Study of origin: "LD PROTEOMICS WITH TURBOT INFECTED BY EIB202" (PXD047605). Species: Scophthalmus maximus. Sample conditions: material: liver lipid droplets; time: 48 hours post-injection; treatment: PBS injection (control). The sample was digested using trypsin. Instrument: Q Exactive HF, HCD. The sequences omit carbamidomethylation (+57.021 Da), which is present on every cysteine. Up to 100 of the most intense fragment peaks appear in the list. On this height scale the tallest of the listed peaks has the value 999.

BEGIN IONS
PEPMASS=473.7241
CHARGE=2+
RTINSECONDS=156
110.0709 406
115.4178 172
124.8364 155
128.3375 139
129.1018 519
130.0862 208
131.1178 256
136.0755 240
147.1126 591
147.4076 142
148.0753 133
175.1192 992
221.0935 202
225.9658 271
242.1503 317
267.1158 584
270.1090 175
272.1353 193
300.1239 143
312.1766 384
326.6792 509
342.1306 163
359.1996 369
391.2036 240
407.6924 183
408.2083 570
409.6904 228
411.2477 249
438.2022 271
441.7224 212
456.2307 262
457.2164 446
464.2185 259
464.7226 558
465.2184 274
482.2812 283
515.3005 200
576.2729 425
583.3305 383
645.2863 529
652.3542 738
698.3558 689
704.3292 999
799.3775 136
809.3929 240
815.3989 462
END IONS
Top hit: M(+15.99)TDTAVHR (99%)
Modifications: oxidation on M1; Elemental formula: C37H63N13O14S; Monoisotopic mass: 945.4338 Da; Error: -0.2 ppm; Matched intensity: 29%; Bond coverage: 6 of 7; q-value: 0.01; Neutral mass: 945.434 Da
Assignments:
imm. H 110.07
y1 175.12
a2 221.09
y2 312.18
y7-H2O²⁺ 391.20
y3 411.25
parent-CH4SO²⁺ 441.72
parent-H2O²⁺ 464.72
y4 482.28
y5 583.33
y6 698.36